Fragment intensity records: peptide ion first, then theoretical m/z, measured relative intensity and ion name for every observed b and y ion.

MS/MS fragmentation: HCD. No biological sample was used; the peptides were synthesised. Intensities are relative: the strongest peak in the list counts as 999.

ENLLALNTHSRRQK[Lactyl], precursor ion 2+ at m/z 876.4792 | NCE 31
110.071 170 imm(H)
244.093 999 b2
357.177 585 b3
470.261 100 b4
503.294 72 y3
541.298 400 b5
606.334 7 y9++
641.852 86 y10++
654.382 21 b6
698.394 231 y11++
746.427 14 y5
768.425 87 b7
984.533 496 y7
1006.532 35 b9
1211.660 766 y9
1249.665 73 b11
1282.698 723 y10
1395.781 284 y11

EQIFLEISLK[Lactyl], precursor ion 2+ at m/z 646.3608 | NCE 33
219.134 999 y1
258.108 20 b2
332.218 464 y2
461.268 21 y7++
532.334 294 y4
631.345 18 b5
760.388 34 b6
873.472 17 b7
960.504 55 b8

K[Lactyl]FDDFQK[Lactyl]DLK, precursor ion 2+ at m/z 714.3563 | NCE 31
147.113 999 y1
260.197 691 y2
348.192 376 b2
363.161 10 b5++
375.224 255 y3
463.219 117 b3
527.248 198 b7++
575.340 304 y4
578.246 190 b4
641.304 25 b9++
703.398 167 y5
725.314 73 b5
850.467 258 y6
853.373 19 b6
965.494 203 y7
1053.489 40 b7
1080.521 775 y8
1168.516 53 b8
1227.589 180 y9
1281.600 10 b9

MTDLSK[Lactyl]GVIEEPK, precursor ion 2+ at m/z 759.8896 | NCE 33
147.113 311 y1
233.095 252 b2
244.166 999 y2
348.122 983 b3
373.208 86 y3
461.206 60 b4
502.251 313 y4
548.238 86 b5
586.332 40 y10++
615.335 368 y5
714.403 135 y6
748.355 45 b6
771.425 932 y7
805.376 42 b7
971.541 439 y8
1058.573 974 y9
1171.657 214 y10
1286.684 360 y11
1387.731 125 y12

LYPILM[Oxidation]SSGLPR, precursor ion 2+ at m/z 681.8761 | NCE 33
175.119 185 y1
272.172 163 y2
277.155 135 b2
374.207 62 b3
382.192 20 y7++
385.256 18 y3
438.734 82 y8++
442.277 68 y4
487.292 26 b4
495.276 20 y9++
529.309 125 y5
543.802 999 y10++
600.376 8 b5
616.341 427 y6
625.334 67 y11++
747.411 10 b6
763.377 406 y7
876.461 797 y8
989.545 179 y9
1086.598 464 y10

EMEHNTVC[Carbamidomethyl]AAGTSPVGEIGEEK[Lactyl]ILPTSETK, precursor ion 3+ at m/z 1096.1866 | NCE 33
147.113 47 y1
248.160 84 y2
464.235 112 y4
527.192 69 b4
641.235 85 b5
662.336 999 y6
742.282 86 b6
775.420 418 y7
841.351 138 b7
888.504 107 y8
1088.620 85 y9
1200.477 188 b11
1217.662 100 y10
1403.726 192 y12
1516.810 85 y13

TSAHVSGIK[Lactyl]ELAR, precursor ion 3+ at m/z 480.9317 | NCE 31
175.119 451 y1
180.124 1 y3++
189.087 56 b2
246.156 318 y2
260.124 51 b3
320.656 10 b7++
344.703 259 y5++
359.240 515 y3
397.183 206 b4
488.283 999 y4
496.251 181 b5
583.283 105 b6
591.336 35 y10++
626.854 3 y11++
633.838 10 b12++
640.305 476 b7
670.370 87 y12++
688.399 690 y5
753.389 278 b8
801.483 12 y6
858.504 18 y7
945.536 55 y8
953.505 33 b9
1044.605 34 y9
1082.548 19 b10

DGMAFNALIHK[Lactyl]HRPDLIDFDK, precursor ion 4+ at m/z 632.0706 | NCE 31
147.113 674 y1
173.056 202 b2
262.140 690 y2
304.096 526 b3
375.133 100 b4
409.208 328 y3
524.235 97 y4
531.611 34 y12+++
554.284 24 b14+++
559.796 40 y9++
569.306 59 y13+++
607.000 20 y14+++
628.325 38 y10++
630.679 121 y15+++
637.319 20 y5
668.694 512 y16+++
706.358 34 b18+++
717.716 275 y17+++
728.383 108 y11++
741.395 999 y18+++
750.403 166 y6
782.396 39 b13++
785.076 50 y19+++
796.913 541 y12++
853.455 439 y13++
865.430 7 y7
909.997 318 y14++
945.515 164 y15++
962.483 113 y8
1002.537 240 y16++
1070.509 26 b10
1076.071 23 y17++
1111.589 100 y18++
1118.584 12 y9
1255.643 22 y10

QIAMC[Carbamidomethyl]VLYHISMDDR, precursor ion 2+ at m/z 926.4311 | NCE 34
175.119 999 y1
242.150 213 b2
313.187 80 b3
1116.533 95 b9
1229.617 271 b10
1316.649 136 b11

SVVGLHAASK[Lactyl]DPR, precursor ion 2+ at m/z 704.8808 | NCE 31
175.119 486 y1
187.108 46 b2
272.172 999 y2
286.176 23 b3
343.198 25 b4
373.196 59 y6++
477.244 210 y8++
533.786 11 y9++
562.296 12 y10++
593.341 22 b6
611.831 37 y11++
664.378 62 b7
674.347 53 y5
735.415 49 b8
745.384 16 y6
816.421 89 y7
953.480 64 y8
1123.585 26 y10
1137.590 198 b11